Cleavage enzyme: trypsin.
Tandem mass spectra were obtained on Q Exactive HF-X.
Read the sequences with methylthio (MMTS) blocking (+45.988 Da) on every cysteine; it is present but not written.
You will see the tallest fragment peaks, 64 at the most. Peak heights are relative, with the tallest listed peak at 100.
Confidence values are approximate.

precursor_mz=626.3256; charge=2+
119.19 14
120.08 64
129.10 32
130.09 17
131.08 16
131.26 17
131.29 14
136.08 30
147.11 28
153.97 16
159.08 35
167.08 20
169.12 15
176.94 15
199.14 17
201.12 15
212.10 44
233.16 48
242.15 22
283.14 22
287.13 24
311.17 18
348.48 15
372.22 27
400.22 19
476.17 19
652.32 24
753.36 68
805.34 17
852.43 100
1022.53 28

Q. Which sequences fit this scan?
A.
1. ASAGLVTCGSVLK | near certain

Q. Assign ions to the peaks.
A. [(129.10, "y(1)-H2O"), (130.09, "y(1)-NH3"), (131.08, "a(2)"), (147.11, "y(1)"), (159.08, "b(2)"), (201.12, "int VT"), (212.10, "b(3)-H2O"), (242.15, "int AGL"), (287.13, "b(4)"), (372.22, "a(5)"), (400.22, "b(5)"), (652.32, "y(6)"), (753.36, "y(7)"), (852.43, "y(8)"), (1022.53, "y(10)")]

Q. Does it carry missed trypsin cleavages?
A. No site was missed.

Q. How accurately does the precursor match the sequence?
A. We calculate m/z 626.3254, so the error is +0.3 ppm.

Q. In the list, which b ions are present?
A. b2, b4 and b5.